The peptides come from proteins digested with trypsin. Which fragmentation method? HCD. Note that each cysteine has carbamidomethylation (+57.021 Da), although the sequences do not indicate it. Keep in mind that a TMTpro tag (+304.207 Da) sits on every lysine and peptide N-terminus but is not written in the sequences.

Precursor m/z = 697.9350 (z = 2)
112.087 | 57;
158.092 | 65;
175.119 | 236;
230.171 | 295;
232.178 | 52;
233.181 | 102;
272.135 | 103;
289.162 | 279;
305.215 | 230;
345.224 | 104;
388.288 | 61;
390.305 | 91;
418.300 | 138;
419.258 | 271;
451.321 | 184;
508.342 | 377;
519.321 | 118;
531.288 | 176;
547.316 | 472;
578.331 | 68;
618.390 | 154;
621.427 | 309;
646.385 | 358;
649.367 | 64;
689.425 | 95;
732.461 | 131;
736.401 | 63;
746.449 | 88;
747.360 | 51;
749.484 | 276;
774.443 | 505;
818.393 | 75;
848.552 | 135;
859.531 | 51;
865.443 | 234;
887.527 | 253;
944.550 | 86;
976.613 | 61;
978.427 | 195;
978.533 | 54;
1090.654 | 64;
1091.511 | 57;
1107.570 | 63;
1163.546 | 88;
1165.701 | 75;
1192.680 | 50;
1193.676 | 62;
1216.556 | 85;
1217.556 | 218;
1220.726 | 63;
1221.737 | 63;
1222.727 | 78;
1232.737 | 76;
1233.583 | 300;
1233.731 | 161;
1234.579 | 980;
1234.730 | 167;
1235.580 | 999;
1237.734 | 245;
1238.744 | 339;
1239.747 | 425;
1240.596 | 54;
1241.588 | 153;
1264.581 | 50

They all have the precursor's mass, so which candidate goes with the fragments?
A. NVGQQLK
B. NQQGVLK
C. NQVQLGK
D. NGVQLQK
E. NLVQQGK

NQVQLGK, choice C.

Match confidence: firm
Annotated peaks: cleaved tag 305.215, b1 419.258, y1 451.321, y2 508.342, a2 519.321, b2 547.316, a3 618.390, y3 621.427, b3 646.385, precursor-NH3++ 689.425, y4-NH3 732.461, a4 746.449, y4 749.484, b4 774.443, y5 848.552, a5 859.531, b5 887.527, b6 944.550, y6 976.613
Probably mixed in: ICASEIENR, 2+, precursor 698.36. Ions: y1 175.119, y2 289.162, y4 531.288, b2 578.331, b3 649.367, b4 736.401, y6 747.360, b5 865.443, y8 978.427, b7 1107.570